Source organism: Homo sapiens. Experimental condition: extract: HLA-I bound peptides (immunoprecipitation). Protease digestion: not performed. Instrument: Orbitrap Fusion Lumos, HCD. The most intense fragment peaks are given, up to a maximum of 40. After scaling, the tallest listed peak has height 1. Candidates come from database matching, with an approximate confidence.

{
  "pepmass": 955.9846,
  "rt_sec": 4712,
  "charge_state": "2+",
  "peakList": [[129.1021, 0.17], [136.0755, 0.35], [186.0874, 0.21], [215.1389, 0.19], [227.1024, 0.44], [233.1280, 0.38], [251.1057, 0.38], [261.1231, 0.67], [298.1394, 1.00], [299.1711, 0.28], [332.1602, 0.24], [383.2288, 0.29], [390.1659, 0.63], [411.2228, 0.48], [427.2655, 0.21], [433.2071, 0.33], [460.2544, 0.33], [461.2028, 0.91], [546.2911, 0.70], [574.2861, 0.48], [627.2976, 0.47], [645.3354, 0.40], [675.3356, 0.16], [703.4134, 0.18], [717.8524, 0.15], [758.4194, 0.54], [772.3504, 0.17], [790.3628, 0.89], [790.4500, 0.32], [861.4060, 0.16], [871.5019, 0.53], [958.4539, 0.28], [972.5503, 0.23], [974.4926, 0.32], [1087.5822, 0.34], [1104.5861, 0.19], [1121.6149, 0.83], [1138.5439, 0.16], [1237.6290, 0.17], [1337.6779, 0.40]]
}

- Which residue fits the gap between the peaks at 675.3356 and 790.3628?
  With a residue mass of 115.0269, aspartate (D) matches the gap of 115.0272.

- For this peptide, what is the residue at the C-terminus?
  M, methionine.

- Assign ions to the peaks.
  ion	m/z
y2 +TM	251.1057
y7	790.4500
y10 +PAY	1121.6149
y12 +TD	1337.6779
b2 +YP	261.1231
b3 +E	390.1659
b4 +A	461.2028
b5 +I	574.2861
b6 +T	675.3356
b7 +D	790.3628
b9 +PA	958.4539
b13++	717.8524
y6-NH3	645.3354
y10-NH3	1104.5861
b7-H2O	772.3504
a2	233.1280
a4	433.2071
a5	546.2911
internal GQ	186.0874
internal IT	215.1389
internal PE	227.1024
internal PEA	298.1394
internal GQI	299.1711
internal PAY	332.1602
internal PEAI	411.2228
internal KGQI	427.2655
internal PAYK	460.2544
internal PEAITD	627.2976
imm. Y	136.0755

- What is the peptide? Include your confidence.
  YPEAITDPAYKGQILTM
Assignment confidence: 0.98

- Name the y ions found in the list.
  y2, y7, y10 and y12.